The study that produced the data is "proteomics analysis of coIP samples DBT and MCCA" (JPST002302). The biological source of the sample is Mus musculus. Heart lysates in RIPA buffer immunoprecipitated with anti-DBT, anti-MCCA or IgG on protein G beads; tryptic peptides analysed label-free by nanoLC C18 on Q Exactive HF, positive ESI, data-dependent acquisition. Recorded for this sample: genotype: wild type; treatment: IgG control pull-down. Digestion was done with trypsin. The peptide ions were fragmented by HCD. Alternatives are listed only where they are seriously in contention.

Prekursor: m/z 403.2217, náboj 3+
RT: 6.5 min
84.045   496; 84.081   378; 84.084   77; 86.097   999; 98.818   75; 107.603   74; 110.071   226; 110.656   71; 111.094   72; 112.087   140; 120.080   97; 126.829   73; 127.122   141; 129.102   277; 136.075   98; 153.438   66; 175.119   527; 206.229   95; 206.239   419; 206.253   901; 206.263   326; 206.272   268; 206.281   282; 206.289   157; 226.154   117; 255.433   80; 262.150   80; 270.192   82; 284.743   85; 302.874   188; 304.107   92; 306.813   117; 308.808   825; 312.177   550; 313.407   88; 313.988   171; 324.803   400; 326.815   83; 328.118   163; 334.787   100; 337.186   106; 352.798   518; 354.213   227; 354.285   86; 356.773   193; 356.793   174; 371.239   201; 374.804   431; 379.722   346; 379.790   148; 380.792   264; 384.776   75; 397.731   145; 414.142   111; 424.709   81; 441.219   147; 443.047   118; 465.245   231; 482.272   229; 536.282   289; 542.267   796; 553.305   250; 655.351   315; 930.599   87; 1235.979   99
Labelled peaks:
- 175.119: y(1)+
- 312.177: y(2)+
- 441.219: y(3)+
- 542.267: y(4)+
- 655.351: y(5)+
- 226.154: b(2)+
- 354.213: b(3)+
- 482.272: b(4)+
- 553.305: b(5)+
- 337.186: b(3)-NH3+
- 465.245: b(4)-NH3+
- 536.282: b(5)-NH3+
- 127.122: a(1)+
- 84.045: imm E-H2O
- 84.081: imm K-NH3
- 86.097: imm L/I
- 110.071: imm H
- 112.087: imm R-NH3
Proposed peptides:
- (+26.02)-KAQQAITEHR	very low